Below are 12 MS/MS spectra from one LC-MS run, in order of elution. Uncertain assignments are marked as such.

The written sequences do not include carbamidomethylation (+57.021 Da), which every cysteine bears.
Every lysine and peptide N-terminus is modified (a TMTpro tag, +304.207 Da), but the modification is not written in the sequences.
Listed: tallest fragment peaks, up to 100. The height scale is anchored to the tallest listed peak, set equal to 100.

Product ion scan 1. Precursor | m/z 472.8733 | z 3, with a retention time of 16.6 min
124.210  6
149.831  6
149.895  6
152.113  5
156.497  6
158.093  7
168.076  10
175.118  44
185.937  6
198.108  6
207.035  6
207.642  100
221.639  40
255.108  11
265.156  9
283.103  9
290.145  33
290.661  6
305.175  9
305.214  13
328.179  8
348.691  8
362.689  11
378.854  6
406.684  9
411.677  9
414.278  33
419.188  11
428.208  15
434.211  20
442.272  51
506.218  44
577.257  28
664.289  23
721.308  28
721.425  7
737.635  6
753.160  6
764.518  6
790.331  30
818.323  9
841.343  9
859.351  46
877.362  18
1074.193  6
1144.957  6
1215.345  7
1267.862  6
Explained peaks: 175.118 y1 | 290.145 y2 | 419.188 y3 | 506.218 y4 | 577.257 y5 | 664.289 y6 | 721.308 y7 | 442.272 b1 | 221.639 b1++ | 265.156 b2++ | 158.093 y1-NH3 | 790.331 y8-H3PO4 | 877.362 y9-H3PO4 | 328.179 b4-H3PO4++ | 411.677 b5-H2O++ | 414.278 a1 | 305.214 intact tag
Best hit: HSS(ph)GSASEDR
Match confidence: 0.98
Alternatives: none
PTMs: phosphorylation on S3; Elemental formula: C46[13C]7H87N16[15N]2O25P; Intensity explained: 53%; Protein match: Small G protein signaling modulator 2 (SGSM2, O43147)

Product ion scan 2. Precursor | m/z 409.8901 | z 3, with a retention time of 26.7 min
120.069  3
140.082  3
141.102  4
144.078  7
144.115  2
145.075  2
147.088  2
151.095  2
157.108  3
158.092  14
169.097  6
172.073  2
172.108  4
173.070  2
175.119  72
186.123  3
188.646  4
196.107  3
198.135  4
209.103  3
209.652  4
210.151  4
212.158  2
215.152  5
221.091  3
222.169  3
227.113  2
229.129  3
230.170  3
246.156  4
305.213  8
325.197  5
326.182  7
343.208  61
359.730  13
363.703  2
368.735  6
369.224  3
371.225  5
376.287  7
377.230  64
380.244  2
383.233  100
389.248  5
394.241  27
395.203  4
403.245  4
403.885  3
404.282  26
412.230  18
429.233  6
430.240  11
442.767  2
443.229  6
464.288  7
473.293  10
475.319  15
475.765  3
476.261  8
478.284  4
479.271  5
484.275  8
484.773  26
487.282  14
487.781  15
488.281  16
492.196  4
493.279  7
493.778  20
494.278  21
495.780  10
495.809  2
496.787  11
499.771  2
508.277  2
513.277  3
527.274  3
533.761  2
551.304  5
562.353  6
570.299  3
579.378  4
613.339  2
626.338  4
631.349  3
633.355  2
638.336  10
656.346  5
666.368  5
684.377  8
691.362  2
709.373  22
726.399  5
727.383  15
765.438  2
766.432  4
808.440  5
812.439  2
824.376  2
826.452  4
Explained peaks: 175.119 y1 | 246.156 y2 | 343.208 y3 | 172.108 y3++ | 824.376 y7 | 404.282 b1 | 475.319 b2 | 562.353 b3 | 359.730 b4++ | 443.229 b5++ | 527.274 b7++ | 157.108 y1-H2O | 158.092 y1-NH3 | 229.129 y2-NH3 | 325.197 y3-H2O | 326.182 y3-NH3 | 412.230 y4-H3PO4 | 492.196 y4-H2O | 726.399 y7-H3PO4 | 363.703 y7-H3PO4++ | 394.241 b5-H3PO4++ | 442.767 b6-H3PO4++ | 478.284 b7-H3PO4++ | 376.287 a1 | 377.230 p-H3PO4+++ | 403.885 p-H2O+++ | 141.102 int. PA-CO | 169.097 int. PA | 305.213 intact tag
Best hit: VASRS(ph)PAR
Match confidence: 0.99
Alternatives: none
PTMs: phosphorylation on S5; Elemental formula: C42[13C]7H88N15[15N]2O17P; Intensity explained: 43%; Protein match: Synaptopodin (SYNPO, Q8N3V7)

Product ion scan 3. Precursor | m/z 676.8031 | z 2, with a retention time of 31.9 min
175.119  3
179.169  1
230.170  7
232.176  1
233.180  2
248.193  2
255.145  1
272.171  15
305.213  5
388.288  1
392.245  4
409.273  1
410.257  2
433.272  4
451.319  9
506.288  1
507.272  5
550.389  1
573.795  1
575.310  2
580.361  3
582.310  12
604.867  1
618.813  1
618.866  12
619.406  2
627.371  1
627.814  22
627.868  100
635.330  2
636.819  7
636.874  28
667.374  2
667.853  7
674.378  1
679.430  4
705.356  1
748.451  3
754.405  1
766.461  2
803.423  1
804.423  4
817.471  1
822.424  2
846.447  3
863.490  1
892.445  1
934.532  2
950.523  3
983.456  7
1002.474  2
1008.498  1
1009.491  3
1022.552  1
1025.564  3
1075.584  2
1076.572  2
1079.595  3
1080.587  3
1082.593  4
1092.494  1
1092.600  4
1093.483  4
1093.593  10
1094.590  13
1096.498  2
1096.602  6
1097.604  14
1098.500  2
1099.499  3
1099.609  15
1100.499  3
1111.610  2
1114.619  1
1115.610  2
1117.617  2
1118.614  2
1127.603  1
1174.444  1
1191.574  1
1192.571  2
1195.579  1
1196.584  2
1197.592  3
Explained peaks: 175.119 y1 | 272.171 y2 | 433.272 b1 | 667.374 b3 | 754.405 b4 | 255.145 y2-NH3 | 983.456 b6-H3PO4 | 627.814 p-H3PO4++ | 305.213 intact tag
Best hit: QFSSCS(ph)PR
Match confidence: 0.90
Alternatives: none
PTMs: phosphorylation on S6; Elemental formula: C47[13C]7H87N14[15N]2O20PS; Intensity explained: 14%

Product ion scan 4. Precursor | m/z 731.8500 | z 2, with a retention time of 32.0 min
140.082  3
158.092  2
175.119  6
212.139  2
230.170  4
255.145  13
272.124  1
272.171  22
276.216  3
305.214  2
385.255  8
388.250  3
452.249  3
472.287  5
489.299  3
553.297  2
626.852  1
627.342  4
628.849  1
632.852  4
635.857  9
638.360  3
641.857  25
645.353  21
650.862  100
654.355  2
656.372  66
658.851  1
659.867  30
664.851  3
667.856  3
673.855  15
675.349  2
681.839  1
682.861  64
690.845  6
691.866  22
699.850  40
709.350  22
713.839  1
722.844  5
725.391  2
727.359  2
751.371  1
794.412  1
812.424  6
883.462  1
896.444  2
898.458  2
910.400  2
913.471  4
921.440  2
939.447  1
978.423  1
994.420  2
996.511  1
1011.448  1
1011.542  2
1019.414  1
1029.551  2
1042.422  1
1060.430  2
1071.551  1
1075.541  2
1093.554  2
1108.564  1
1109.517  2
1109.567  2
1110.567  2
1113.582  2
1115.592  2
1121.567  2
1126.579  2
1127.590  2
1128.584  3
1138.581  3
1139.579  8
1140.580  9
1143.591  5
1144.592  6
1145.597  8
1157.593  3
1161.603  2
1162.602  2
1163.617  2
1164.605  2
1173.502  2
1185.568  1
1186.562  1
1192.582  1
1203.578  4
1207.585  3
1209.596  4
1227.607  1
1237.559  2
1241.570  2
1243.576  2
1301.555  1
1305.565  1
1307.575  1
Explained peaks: 175.119 y1 | 272.171 y2 | 385.255 y3 | 472.287 y4 | 656.372 y6 | 910.400 y8 | 1011.448 y9 | 452.249 b1 | 553.297 b2 | 158.092 y1-NH3 | 255.145 y2-NH3 | 638.360 y6-H2O | 725.391 y7-H3PO4 | 812.424 y8-H3PO4 | 913.471 y9-H3PO4 | 994.420 y9-NH3 | 489.299 b2-CH4SO | 709.350 b4-H3PO4 | 1060.430 b7-H2O | 1093.554 b8-H3PO4 | 682.861 p-H3PO4++ | 699.850 p-CH4SO++ | 722.844 p-H2O++ | 272.124 int. PSS | 305.214 intact tag
Best hit: M(ox)TSS(ph)PSSIPR
Match confidence: 0.95
Alternatives: none
PTMs: oxidation on M1 and phosphorylation on S4; Elemental formula: C51[13C]7H101N14[15N]2O23PS; Intensity explained: 43%; Protein match: Fibrinogen silencer-binding protein (FSBP, O95073)

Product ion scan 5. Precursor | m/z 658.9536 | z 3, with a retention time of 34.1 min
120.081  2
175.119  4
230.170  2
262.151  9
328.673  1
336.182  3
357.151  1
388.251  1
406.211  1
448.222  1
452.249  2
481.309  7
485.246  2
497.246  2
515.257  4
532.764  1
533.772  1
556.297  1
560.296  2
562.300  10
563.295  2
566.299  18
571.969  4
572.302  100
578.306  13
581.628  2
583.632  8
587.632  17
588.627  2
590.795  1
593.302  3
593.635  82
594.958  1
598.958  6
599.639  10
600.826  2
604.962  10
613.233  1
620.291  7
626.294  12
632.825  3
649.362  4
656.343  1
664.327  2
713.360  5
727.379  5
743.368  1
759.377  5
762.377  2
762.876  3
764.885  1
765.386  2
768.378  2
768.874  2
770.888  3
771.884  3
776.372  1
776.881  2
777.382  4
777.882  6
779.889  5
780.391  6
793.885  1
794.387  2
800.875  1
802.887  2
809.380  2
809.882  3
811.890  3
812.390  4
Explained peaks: 175.119 y1 | 262.151 y2 | 613.233 y5 | 452.249 b1 | 656.343 b3 | 713.360 b4 | 515.257 y5-H3PO4 | 336.182 y6-H3PO4++ | 649.362 b4-CH4SO | 632.825 b10-H3PO4++ | 626.294 p-H3PO4+++ | 120.081 immonium F
Best hit: M(ox)FGGPGTAS(ph)RPSS(ph)SR
Match confidence: 0.40
Alternatives: M(ox)FGGPGTAS(ph)RPS(ph)SSR (confidence 0.15); M(ox)FGGPGT(ph)ASRPSS(ph)SR (confidence 0.15); M(ox)FGGPGT(ph)ASRPS(ph)SSR (confidence 0.05); something else (confidence 0.25)

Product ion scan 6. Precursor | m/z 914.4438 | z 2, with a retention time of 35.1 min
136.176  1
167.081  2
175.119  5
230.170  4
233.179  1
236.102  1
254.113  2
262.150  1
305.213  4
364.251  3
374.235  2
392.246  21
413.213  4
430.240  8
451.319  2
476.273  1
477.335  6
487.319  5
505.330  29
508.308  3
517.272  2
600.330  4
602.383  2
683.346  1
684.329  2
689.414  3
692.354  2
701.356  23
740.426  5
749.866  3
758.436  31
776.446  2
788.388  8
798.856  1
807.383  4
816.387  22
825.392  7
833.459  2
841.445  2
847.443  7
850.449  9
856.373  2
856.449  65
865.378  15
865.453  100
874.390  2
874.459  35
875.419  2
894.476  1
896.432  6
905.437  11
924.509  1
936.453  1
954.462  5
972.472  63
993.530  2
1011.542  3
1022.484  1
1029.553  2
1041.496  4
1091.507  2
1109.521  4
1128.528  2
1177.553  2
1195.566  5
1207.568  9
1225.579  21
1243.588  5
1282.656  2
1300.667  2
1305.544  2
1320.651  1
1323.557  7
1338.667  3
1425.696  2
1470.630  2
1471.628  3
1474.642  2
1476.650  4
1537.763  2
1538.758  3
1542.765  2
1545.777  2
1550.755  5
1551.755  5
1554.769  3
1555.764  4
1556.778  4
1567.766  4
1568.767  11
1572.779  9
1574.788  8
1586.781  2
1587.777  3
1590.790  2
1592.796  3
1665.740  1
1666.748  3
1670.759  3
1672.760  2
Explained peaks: 175.119 y1 | 262.150 y2 | 430.240 y4 | 517.272 y5 | 701.356 y7 | 788.388 y8 | 875.419 y9 | 972.472 y10 | 1323.557 y13 | 392.246 b1 | 505.330 b2 | 602.383 b3 | 689.414 b4 | 413.213 y4-NH3 | 683.346 y7-H2O | 684.329 y7-NH3 | 954.462 y10-H2O | 1041.496 y11-H3PO4 | 1128.528 y12-H3PO4 | 1225.579 y13-H3PO4 | 1305.544 y13-H2O | 1338.667 y14-H3PO4 | 487.319 b2-H2O | 758.436 b5-H3PO4 | 1022.484 b7-H2O | 1029.553 b8-H3PO4 | 1109.521 b8-H2O | 1300.667 b11-H3PO4 | 364.251 a1 | 477.335 a2 | 865.453 p-H3PO4++ | 905.437 p-H2O++ | 305.213 intact tag
Best hit: SLPSS(ph)PSSPSSPASR
Match confidence: 0.99
Alternatives: none
PTMs: phosphorylation on S5; Elemental formula: C67[13C]7H124N19[15N]2O30P; Intensity explained: 53%; Protein match: Synphilin-1 (SNCAIP, Q9Y6H5)

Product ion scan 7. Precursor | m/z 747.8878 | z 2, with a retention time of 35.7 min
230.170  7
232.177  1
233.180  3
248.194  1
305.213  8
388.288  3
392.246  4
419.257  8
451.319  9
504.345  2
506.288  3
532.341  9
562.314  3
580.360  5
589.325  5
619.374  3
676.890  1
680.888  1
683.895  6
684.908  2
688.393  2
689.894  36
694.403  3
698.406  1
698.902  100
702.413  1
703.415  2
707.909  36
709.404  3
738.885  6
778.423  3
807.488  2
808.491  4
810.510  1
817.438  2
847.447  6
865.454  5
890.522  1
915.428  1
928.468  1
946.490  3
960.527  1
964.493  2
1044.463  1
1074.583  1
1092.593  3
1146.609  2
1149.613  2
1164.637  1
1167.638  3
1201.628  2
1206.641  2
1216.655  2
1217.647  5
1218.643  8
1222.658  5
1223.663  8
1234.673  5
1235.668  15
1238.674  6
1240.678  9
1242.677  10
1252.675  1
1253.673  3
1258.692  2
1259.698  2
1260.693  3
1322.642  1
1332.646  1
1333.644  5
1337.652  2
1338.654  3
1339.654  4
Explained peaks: 451.319 y1 | 580.360 y2 | 709.404 y3 | 419.257 b1 | 532.341 b2 | 619.374 b3 | 1044.463 b6 | 778.423 y4-H3PO4 | 865.454 y5-H3PO4 | 688.393 b4-H3PO4 | 817.438 b5-H3PO4 | 504.345 a2 | 698.902 p-H3PO4++ | 738.885 p-H2O++ | 305.213 intact tag
Best hit: NISS(ph)EEK
Match confidence: 0.95
Alternatives: none
PTMs: phosphorylation on S4; Elemental formula: C48[13C]14H106N11[15N]4O24P; Intensity explained: 39%; Protein match: Neural cell adhesion molecule 1 (NCAM1, P13591)

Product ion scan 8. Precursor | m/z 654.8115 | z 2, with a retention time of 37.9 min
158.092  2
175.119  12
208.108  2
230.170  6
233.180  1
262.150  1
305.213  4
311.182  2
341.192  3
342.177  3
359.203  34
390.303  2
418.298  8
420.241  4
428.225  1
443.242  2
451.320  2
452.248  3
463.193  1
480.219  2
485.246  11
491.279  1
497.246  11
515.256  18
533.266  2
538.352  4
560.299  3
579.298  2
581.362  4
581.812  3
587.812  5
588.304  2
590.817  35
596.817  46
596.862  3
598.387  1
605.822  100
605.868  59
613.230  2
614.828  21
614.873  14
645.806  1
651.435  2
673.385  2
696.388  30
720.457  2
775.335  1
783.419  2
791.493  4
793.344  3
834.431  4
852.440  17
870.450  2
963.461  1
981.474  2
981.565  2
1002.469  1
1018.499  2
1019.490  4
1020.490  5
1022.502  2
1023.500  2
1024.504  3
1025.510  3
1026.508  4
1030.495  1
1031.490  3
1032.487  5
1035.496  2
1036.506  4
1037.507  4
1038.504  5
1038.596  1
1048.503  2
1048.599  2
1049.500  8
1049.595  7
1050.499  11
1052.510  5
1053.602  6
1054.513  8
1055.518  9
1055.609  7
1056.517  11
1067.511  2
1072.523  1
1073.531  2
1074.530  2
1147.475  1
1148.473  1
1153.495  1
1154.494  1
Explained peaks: 175.119 y1 | 262.150 y2 | 359.203 y3 | 613.230 y5 | 418.298 b1 | 581.362 b2 | 696.388 b3 | 783.419 b4 | 158.092 y1-NH3 | 341.192 y3-H2O | 342.177 y3-NH3 | 428.225 y4-H3PO4 | 515.256 y5-H3PO4 | 793.344 y7-H3PO4 | 852.440 b5-H3PO4 | 390.303 a1 | 605.822 p-H3PO4++ | 645.806 p-H2O++ | 305.213 intact tag
Best hit: LYDSS(ph)PSR
Match confidence: 0.99
Alternatives: none
PTMs: phosphorylation on S5; Elemental formula: C47[13C]7H87N12[15N]2O21P; Intensity explained: 38%; Protein match: Probable ribonuclease ZC3H12C (ZC3H12C, Q9C0D7)

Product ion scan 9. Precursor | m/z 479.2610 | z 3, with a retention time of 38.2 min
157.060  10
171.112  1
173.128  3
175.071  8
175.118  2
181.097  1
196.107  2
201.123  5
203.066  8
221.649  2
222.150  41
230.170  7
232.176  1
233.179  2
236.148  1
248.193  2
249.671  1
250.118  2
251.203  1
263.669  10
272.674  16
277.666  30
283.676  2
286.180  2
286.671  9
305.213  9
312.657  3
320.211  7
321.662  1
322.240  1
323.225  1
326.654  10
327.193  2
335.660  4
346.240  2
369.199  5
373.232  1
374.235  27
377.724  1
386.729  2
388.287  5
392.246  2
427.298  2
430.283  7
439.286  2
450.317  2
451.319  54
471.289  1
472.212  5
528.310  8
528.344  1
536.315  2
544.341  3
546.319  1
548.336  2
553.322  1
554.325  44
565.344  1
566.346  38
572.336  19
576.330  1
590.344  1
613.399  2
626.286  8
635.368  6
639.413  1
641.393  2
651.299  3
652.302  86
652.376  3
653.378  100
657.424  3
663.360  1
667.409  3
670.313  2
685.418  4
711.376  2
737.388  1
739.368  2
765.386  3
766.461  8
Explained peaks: 451.319 y1 | 566.346 y2 | 283.676 y2++ | 653.378 y3 | 327.193 y3++ | 766.461 y4 | 472.212 b1 | 670.313 b3 | 548.336 y2-H2O | 635.368 y3-H2O | 471.289 b2-H3PO4 | 572.336 b3-H3PO4 | 652.302 b3-H2O | 685.418 b4-H3PO4 | 765.386 b4-H2O | 173.128 int. IS-CO | 175.071 int. SD-CO | 201.123 int. IS | 203.066 int. SD | 305.213 intact tag
Best hit: S(ph)PTISDK
Match confidence: 0.99
Alternatives: none
PTMs: phosphorylation on S1; Elemental formula: C47[13C]14H105N10[15N]4O22P; Intensity explained: 53%; Protein match: Zinc finger protein 609 (ZNF609, O15014)

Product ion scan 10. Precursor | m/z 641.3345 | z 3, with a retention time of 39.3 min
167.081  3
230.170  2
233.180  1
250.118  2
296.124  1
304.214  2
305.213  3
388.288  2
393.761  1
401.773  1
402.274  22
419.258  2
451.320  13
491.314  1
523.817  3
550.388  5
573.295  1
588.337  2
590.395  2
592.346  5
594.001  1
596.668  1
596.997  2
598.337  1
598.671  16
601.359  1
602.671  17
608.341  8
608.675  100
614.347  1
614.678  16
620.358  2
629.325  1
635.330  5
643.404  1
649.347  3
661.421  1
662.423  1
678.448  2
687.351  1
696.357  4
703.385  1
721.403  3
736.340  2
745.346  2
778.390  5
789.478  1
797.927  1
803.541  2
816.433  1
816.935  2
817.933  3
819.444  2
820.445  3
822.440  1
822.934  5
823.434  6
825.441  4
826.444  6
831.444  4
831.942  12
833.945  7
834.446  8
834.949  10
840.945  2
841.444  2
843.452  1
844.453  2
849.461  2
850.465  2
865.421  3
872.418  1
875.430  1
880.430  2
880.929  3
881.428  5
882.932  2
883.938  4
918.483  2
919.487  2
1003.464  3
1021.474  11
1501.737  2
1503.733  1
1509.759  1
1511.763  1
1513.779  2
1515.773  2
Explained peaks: 451.320 y1 | 304.214 y2++ | 803.541 y4 | 402.274 y4++ | 1503.733 y10 | 419.258 b1 | 649.347 b3 | 778.390 b4 | 865.421 b5 | 736.340 b10++ | 590.395 y2-NH3 | 393.761 y4-NH3++ | 523.817 y7-H3PO4++ | 588.337 y8-H3PO4++ | 703.385 y10-H3PO4++ | 1021.474 b7-H3PO4 | 687.351 b10-H3PO4++ | 608.675 p-H3PO4+++ | 635.330 p-H2O+++ | 305.213 intact tag
Best hit: NTEESSS(ph)PVRK
Match confidence: 0.75
Alternatives: NTEESS(ph)SPVRK (confidence 0.20)
Protein match: Zinc finger CCCH domain-containing protein 13 (ZC3H13, Q5T200)

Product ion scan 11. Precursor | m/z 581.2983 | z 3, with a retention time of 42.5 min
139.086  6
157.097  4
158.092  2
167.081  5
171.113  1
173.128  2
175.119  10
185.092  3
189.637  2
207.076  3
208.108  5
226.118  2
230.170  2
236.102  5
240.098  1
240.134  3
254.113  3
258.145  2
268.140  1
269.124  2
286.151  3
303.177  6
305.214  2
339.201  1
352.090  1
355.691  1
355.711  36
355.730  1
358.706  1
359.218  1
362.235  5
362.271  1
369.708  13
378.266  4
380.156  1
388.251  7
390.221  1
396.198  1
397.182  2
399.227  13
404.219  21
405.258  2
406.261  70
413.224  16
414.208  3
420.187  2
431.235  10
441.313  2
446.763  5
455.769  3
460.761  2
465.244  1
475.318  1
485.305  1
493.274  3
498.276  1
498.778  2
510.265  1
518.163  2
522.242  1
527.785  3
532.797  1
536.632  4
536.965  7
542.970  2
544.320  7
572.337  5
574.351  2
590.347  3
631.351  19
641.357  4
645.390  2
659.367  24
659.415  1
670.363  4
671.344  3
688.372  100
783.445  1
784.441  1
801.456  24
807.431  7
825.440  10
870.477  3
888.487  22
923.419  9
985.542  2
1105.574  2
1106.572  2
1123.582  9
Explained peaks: 175.119 y1 | 303.177 y2 | 431.235 y3 | 544.320 y4 | 631.351 y5 | 688.372 y6 | 801.456 y7 | 888.487 y8 | 985.542 y9 | 493.274 y9++ | 406.261 b1 | 590.347 b3 | 158.092 y1-NH3 | 286.151 y2-NH3 | 413.224 y3-H2O | 414.208 y3-NH3 | 670.363 y6-H2O | 671.344 y6-NH3 | 783.445 y7-H2O | 870.477 y8-H2O | 527.785 y10-H3PO4++ | 485.305 b2-H2O | 572.337 b3-H2O | 659.367 b4-H3PO4 | 923.419 b6-H2O | 378.266 a1 | 475.318 a2 | 157.097 int. PS-CO | 167.081 int. PS-H2O | 171.113 int. LG | 185.092 int. PS | 240.134 int. SLG-H2O | 258.145 int. SLG | 352.090 int. PSS(ph) | 305.214 intact tag
Best hit: TPSS(ph)PSLGSLQQR
Match confidence: 0.98
Alternatives: none
PTMs: phosphorylation on S4; Elemental formula: C64[13C]7H122N19[15N]2O27P; Intensity explained: 64%; Protein match: CAP-Gly domain-containing linker protein 3 (CLIP3, Q96DZ5)

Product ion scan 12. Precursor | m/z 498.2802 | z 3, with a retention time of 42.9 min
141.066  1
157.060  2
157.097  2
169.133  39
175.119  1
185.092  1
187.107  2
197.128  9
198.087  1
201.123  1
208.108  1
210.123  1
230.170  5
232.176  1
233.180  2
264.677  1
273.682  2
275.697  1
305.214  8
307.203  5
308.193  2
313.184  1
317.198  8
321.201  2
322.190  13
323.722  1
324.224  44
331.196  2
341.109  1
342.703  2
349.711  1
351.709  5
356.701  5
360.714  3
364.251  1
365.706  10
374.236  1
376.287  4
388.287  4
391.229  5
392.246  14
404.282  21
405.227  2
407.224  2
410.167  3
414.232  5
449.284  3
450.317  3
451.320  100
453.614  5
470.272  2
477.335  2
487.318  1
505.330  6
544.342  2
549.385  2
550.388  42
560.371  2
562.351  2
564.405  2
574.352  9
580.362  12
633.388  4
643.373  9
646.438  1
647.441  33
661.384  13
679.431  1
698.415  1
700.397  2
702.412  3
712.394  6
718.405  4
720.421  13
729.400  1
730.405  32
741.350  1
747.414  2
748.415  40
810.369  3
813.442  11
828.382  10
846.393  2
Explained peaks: 451.320 y1 | 550.388 y2 | 275.697 y2++ | 647.441 y3 | 324.224 y3++ | 392.246 b1 | 505.330 b2 | 846.393 b5 | 487.318 b2-H2O | 574.352 b3-H3PO4 | 661.384 b4-H3PO4 | 741.350 b4-H2O | 748.415 b5-H3PO4 | 828.382 b5-H2O | 364.251 a1 | 477.335 a2 | 157.097 int. SP-CO | 169.133 int. PV-CO | 185.092 int. SP | 197.128 int. PV | 305.214 intact tag
Best hit: SLS(ph)SSPVK
Match confidence: 0.90
Alternatives: SLSS(ph)SPVK (confidence 0.10)
PTMs: phosphorylation on S3; Elemental formula: C50[13C]14H112N11[15N]4O22P; Intensity explained: 59%; Protein match: Cdc42 effector protein 4 (CDC42EP4, Q9H3Q1)

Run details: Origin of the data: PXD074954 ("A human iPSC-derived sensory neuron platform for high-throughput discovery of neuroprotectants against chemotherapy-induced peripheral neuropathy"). Sample origin: Homo sapiens. Recorded for this sample: run type: fraction series; extract: Fe-NTA phosphopeptide enrichment; fraction: 4. Cleavage enzyme: trypsin. Setup: Orbitrap Ascend, HCD.